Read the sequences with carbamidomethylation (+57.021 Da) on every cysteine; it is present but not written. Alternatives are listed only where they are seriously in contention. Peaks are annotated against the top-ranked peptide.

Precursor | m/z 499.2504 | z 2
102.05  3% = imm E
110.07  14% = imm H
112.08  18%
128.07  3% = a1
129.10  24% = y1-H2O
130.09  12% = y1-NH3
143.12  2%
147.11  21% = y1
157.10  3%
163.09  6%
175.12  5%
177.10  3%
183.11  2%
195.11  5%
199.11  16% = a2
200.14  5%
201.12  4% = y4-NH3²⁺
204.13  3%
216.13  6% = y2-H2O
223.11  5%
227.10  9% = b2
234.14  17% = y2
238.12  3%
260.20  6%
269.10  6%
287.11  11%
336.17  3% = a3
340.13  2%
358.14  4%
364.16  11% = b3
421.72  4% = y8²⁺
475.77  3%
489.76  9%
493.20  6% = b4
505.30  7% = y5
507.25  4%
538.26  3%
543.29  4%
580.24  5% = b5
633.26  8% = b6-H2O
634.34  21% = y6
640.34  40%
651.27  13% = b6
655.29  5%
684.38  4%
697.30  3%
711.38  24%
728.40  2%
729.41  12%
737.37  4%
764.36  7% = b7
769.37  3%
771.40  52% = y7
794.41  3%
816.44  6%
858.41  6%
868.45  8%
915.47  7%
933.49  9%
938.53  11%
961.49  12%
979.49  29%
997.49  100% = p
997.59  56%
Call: (+26)-EAHESALSK
Chance of being right: 0.90
Not ruled out: none
Theoretical neutral mass: 996.4876 Da | Backbone bonds with an ion: 8 of 8

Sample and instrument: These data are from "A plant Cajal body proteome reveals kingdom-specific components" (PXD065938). Biological source: Nicotiana benthamiana. The sample: material: leaf nuclear fractions and isolated Cajal bodies; extract: fluorescence-activated sorted nuclei and particles, crosslink reversed; method: label-free, Orbitrap Exploris 480, top20 HCD; pooled peak list. The protein sample was treated with trypsin for digestion. Note that fragments of known charge are reported as if singly charged.